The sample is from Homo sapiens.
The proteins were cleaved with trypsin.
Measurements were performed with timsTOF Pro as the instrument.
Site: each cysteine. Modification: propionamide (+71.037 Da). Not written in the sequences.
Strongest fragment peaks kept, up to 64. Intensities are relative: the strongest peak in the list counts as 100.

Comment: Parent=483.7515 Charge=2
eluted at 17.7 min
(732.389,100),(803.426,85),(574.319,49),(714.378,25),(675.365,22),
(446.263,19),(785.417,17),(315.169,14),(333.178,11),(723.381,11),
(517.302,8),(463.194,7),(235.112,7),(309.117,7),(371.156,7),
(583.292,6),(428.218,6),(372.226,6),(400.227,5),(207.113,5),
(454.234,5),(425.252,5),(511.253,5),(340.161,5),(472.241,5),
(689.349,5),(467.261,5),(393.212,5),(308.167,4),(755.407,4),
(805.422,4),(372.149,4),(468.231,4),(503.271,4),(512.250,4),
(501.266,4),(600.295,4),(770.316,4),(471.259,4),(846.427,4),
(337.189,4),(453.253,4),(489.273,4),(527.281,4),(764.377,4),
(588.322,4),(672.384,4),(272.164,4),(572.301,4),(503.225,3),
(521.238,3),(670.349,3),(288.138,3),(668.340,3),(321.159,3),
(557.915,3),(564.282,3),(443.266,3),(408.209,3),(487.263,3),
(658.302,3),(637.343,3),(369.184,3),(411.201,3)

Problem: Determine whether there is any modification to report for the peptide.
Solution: Negative.

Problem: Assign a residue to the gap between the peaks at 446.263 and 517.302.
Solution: Difference 71.039, in line with alanine (A) (residue mass 71.037).

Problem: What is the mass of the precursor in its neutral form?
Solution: Computed: 965.488 Da. Method: (m/z − 1.00728) × 2.

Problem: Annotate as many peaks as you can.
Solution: 333.18 [y3] | 446.26 [y4] | 517.30 [y5] | 574.32 [y6] | 675.37 [y7] | 732.39 [y8] | 803.43 [y9] | 235.11 [b2] | 521.24 [b6] | 315.17 [y3-H2O] | 714.38 [y8-H2O] | 785.42 [y9-H2O] | 393.21 [y9-H2O²⁺] | 503.23 [b6-H2O] | 207.11 [a2]

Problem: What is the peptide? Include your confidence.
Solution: YAGTGALEGK - high, 99%